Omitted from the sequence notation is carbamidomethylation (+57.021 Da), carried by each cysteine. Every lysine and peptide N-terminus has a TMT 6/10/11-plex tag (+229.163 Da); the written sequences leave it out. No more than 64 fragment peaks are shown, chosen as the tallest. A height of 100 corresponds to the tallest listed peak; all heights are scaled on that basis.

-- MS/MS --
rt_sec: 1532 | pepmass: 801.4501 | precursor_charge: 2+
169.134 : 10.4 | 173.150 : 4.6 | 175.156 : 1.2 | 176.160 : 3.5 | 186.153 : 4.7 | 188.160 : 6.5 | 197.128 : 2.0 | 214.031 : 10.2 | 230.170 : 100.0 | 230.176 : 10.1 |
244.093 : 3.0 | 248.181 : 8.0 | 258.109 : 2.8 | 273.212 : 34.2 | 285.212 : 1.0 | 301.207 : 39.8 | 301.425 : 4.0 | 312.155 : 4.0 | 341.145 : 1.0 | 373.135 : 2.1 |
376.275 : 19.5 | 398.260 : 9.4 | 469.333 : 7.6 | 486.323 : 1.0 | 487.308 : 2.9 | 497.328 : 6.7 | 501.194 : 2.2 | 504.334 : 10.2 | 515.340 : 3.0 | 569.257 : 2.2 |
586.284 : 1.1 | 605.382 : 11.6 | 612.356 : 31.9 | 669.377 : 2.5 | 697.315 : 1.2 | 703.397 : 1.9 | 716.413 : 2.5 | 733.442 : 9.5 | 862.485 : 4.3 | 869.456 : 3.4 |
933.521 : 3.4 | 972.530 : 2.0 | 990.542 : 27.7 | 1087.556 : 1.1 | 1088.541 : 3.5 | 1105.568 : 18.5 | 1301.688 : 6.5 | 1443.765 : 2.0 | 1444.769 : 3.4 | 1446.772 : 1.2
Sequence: APVN(deam)GAEQTQK (99%)
Modified residues: deamidation on N4
Mass error: +1.9 ppm
Share of listed intensity explained: 85%
Bonds covered: 10 of 10
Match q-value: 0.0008
Measured neutral mass: 1600.886 Da
Order not fixed by the main ion series: none
Peak assignments:
376.275	y1
504.334	y2
605.382	y3
733.442	y4
862.485	y5
933.521	y6
990.542	y7
1105.568	y8
1301.688	y10
301.207	b1
398.260	b2
497.328	b3
612.356	b4
669.377	b5
869.456	b7
486.323	y2-H2O
487.308	y2-NH3
716.413	y4-NH3
972.530	y7-H2O
1087.556	y8-H2O
1088.541	y8-NH3
273.212	a1
469.333	a3
169.134	int(PV-CO)
197.128	int(PV)
244.093	int(N(deam)GA)
258.109	int(EQ)
312.155	int(PVN(deam))
373.135	int(N(deam)GAE)
569.257	int(PVN(deam)GAE)
230.170	tag ion

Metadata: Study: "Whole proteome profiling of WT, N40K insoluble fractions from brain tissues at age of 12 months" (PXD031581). Sample source (organism): Mus musculus. Sample conditions: run type: fraction series; material: hippocampus; time: 12 months of age; extract: RIPA-insoluble fraction (8 M urea, 2% SDS); tmt mix: wild type and N40K transgenic; fraction: 30. Digestion of the proteins employed trypsin. The mass spectrometer used was Q Exactive HF, with HCD as the fragmentation method.